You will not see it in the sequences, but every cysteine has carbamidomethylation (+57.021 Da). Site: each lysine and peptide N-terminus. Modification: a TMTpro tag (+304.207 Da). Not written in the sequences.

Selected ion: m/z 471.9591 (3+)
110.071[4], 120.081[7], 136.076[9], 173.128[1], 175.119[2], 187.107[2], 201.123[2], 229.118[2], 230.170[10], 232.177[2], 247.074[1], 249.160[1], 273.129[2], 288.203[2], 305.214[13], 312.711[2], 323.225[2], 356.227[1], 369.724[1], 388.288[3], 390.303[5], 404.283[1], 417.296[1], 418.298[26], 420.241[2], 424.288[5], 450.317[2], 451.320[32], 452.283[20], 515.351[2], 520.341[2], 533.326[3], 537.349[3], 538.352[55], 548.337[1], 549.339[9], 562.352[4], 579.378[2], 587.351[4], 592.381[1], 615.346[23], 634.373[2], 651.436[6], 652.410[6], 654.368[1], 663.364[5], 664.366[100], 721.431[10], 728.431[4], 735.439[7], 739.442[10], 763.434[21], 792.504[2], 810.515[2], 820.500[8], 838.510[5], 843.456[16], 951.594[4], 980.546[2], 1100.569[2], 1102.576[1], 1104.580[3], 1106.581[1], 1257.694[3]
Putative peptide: LMDVISK (firm)
PTMs: only the fixed ones
Monoisotopic mass: 1412.8558 Da
Explained intensity: 57%
Bond coverage: 6 of 6
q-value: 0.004
Order taken from the database: none
What each peak is: 664.37 [b3], 538.35 [y2], 451.32 [y1], 418.30 [b1], 763.43 [b4], 305.21 [tag ion], 549.34 [b2], 735.44 [a4], 651.44 [y3], 390.30 [a1], 520.34 [y2-H2O], 201.12 [internal IS], 247.07 [internal MD], 173.13 [internal IS-CO]

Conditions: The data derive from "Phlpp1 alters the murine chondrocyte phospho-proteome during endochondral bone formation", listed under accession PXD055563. Taxonomy: Mus musculus. Sample details: material: chondrocytes; extract: total protein (unenriched); fraction: 05. Proteins were cut into peptides with trypsin. Data acquired on Orbitrap Fusion Lumos.